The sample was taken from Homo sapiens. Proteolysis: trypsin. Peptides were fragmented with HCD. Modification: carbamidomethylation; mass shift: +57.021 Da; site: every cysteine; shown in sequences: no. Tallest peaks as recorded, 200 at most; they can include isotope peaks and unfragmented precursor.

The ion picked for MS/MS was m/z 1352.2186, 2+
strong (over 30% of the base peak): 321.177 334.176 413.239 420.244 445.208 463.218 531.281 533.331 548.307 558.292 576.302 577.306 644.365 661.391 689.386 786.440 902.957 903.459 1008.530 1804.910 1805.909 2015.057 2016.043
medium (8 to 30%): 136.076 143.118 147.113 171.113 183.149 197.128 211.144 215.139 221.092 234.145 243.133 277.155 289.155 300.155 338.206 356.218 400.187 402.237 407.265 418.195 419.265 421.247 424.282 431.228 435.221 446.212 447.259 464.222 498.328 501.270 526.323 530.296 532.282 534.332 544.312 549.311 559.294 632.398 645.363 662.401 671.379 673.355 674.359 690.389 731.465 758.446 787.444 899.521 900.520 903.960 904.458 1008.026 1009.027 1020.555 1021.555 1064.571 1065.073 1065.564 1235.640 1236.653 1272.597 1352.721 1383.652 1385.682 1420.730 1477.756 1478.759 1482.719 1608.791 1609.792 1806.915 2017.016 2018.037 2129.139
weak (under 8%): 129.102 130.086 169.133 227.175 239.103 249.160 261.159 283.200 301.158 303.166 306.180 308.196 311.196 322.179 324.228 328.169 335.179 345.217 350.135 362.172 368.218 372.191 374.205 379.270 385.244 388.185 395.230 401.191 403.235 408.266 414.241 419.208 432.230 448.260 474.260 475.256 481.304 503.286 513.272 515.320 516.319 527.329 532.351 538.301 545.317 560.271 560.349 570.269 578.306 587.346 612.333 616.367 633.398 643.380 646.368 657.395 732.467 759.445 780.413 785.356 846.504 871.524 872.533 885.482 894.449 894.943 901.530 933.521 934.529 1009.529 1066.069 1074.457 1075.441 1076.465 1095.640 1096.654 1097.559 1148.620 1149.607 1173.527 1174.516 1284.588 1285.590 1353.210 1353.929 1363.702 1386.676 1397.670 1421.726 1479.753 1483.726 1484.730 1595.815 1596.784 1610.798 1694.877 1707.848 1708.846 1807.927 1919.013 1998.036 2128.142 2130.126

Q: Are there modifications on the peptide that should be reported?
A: Nope.

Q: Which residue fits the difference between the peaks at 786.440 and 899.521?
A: They sit 113.081 apart, and that matches leucine or isoleucine (L/I) (residue mass 113.084).

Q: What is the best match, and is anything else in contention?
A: YGIEILPLPVMGGQSQSSDVVIVSSK, probability 99%

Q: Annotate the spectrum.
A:
y1	147.113
y2	234.145
y3	321.177
y4	420.244
y5	533.331
y6	632.398
y7	731.465
y9	933.521
y10	1020.555
y11	1148.620
y12	1235.640
y13	1363.702
y14	1420.730
y15	1477.756
y16	1608.791
y17	1707.848
y18	1804.910
y18^2	902.957
y20	2015.057
y20^2	1008.026
y21	2128.142
y21^2	1064.571
b2	221.092
b3	334.176
b4	463.218
b5	576.302
b6	689.386
b7	786.440
b8	899.521
b10	1095.640
y1-H2O	129.102
y1-NH3	130.086
y3-H2O	303.166
y4-H2O	402.237
y5-H2O	515.320
y13-H2O^2	673.355
y18-NH3^2	894.449
y20-NH3	1998.036
b4-H2O	445.208
b5-H2O	558.292
b6-H2O	671.379
a3	306.180
a4	435.221
a5	548.307
a6	661.391
a7	758.446
a8	871.524
internal GI-CO	143.118
internal PV-CO	169.133
internal GI	171.113
internal LP-CO	183.149
internal PV	197.128
internal LP	211.144
internal IE-CO	215.139
internal IL	227.175
internal IE	243.133
internal GIE	300.155
internal PLP	308.196
internal ILP	324.228
internal PVM	328.169
internal IEI-H2O	338.206
internal IEI	356.218
internal PLPV	407.265
internal GIEI	413.239
internal PVMGGQ	570.269
Y immonium	136.076
internal GIE M+1	301.158
y3 M+1	322.179
b3 M+1	335.179
internal PLPV M+1	408.266
internal GIEI M+1	414.241
y4 M+1	421.247
b4-H2O M+1	446.212
b4 M+1	464.222
y5 M+1	534.332
a5 M+1	549.311
b5-H2O M+1	559.294
b5 M+1	577.306
b5 M+2	578.306
y6 M+1	633.398
b6 M+1	690.389
y7 M+1	732.467
a7 M+1	759.445
b7 M+1	787.444
a8 M+1	872.533
y18-NH3^2 M+1	894.943
b8 M+1	900.520
b8 M+2	901.530
y18^2 M+1	903.459
y18^2 M+2	903.960
y18^2 M+3	904.458
y9 M+1	934.529
y20^2 M+1	1008.530
y20^2 M+2	1009.027
y20^2 M+3	1009.529
y10 M+1	1021.555
y21^2 M+1	1065.073
y12 M+1	1236.653
y14 M+1	1421.726
y15 M+1	1478.759
y15 M+2	1479.753
y16 M+1	1609.792
y16 M+2	1610.798
y18 M+1	1805.909
y18 M+2	1806.915
y18 M+3	1807.927
y21 M+1	2129.139
y21 M+2	2130.126

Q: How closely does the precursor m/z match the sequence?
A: Expected m/z 1352.2173; deviation +1.0 ppm.